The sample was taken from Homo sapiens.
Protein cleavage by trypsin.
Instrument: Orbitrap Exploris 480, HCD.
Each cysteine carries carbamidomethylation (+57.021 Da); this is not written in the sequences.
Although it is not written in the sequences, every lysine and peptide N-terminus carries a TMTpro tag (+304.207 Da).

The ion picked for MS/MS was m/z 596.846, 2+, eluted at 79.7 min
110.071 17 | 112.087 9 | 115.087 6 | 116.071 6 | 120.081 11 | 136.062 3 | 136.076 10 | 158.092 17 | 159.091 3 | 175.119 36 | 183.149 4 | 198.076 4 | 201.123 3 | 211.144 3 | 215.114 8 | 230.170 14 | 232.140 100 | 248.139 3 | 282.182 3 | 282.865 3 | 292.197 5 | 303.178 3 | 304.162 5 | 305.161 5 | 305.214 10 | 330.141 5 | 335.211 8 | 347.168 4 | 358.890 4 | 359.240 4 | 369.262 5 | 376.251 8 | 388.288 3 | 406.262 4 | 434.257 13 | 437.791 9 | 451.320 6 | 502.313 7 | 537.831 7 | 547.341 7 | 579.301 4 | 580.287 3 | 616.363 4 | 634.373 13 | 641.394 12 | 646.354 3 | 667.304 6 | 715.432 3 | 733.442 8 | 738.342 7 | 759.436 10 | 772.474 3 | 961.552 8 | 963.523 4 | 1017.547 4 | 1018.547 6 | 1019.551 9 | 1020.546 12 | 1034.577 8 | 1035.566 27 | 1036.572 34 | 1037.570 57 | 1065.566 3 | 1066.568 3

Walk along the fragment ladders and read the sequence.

The neutral mass of the precursor (m/z 596.846, 2+) is 1191.677 Da.

y-ion ladder, read starting at the C-terminus, from H2O plus a proton (19.018):
y1 175.119: +156.101 = R
y2 232.140: +57.021 = G
y3 347.168: +115.028 = D
y 646.354: +299.186 = a gap, not read here
y 759.436: +113.082 = L/I
Subtract the last y ion from the whole peptide (MH+): 433.25 = E with the terminal +304.21

b series read N-terminus first; origin at a proton (1.007):
b1 434.257: +433.250 = E with the terminal +304.21
b2 547.341: +113.084 = L/I
b3 634.373: +87.032 = S
b4 733.442: +99.069 = V
b6 961.552: +228.110 = maybe D + L/I, or E + V, or M + P; order not shown
Going from the last b ion to the whole peptide (MH+ minus water): 213.12 = maybe G + R, or N + V; order not shown

The complement of y 347.168 lies 113.08 from b 733.442: L/I

Spectrum assigned to ELSVIDGR (calc. 1191.678 Da). The mass differences alone cannot distinguish L from I.

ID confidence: almost certain
Peak annotations:
112.09: imm. R-NH3
158.09: y_1-NH3
175.12: y_1
215.11: y_2-NH3
232.14: y_2
305.21: cleaved tag
330.14: y_3-NH3
347.17: y_3
406.26: a_1
434.26: b_1
547.34: b_2
616.36: b_3-H2O
634.37: b_3
646.35: y_6
715.43: b_4-H2O
733.44: b_4
759.44: y_7
961.55: b_6